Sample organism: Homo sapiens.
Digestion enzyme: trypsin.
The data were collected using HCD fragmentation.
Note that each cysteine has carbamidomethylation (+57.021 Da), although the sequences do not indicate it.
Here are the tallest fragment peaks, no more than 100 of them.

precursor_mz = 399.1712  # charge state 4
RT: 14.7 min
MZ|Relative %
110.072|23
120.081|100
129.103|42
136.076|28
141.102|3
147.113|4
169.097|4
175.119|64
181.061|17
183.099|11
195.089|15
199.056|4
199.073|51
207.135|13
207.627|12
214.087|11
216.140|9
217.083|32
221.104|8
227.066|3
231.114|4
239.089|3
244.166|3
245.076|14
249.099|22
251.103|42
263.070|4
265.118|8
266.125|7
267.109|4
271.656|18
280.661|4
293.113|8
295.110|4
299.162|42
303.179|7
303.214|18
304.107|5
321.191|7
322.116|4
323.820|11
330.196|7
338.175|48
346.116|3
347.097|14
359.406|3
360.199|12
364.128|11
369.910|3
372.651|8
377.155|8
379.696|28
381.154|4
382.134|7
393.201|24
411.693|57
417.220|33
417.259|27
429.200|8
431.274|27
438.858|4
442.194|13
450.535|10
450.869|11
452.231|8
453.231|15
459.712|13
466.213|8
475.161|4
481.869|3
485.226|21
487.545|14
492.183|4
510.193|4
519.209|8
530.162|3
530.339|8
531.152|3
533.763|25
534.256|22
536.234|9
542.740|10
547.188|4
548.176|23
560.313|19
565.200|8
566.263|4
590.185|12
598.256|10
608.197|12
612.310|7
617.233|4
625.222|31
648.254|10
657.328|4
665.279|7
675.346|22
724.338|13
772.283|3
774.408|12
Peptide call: DEHQDFM[Oxidation]DEQKR
ID confidence: secure
Alternative assignments: n/a
Modifications: oxidation on M7
Formula: C64H96N20O26S
Error: +2.0 ppm
Share of listed intensity explained: 49%
From protein: Small ribosomal subunit protein mS33 (MRPS33, Q9Y291)
Taxon: Homo sapiens
Stretches of unproven order: D1-E2
What each peak is:
175.119 → y1
303.214 → y2
431.274 → y3
216.140 → y3++
560.313 → y4
280.661 → y4++
675.346 → y5
338.175 → y5++
411.693 → y6++
485.226 → y7++
323.820 → y7+++
542.740 → y8++
450.535 → y10+++
245.076 → b2
382.134 → b3
510.193 → b4
625.222 → b5
772.283 → b6
207.627 → y3-NH3++
271.656 → y4-H2O++
657.328 → y5-H2O
379.696 → y6-CH4SO++
453.231 → y7-CH4SO++
598.256 → y9-NH3++
227.066 → b2-H2O
364.128 → b3-H2O
492.183 → b4-H2O
608.197 → b5-NH3
304.107 → b5-H2O++
217.083 → a2
249.099 → EH-H2O internal
263.070 → M[Oxidation]D internal
266.125 → HQ internal
267.109 → EH internal
295.110 → FM[Oxidation] internal
381.154 → HQD internal
110.072 → imm(H)
120.081 → imm(F)
450.869 → y10+++ isotope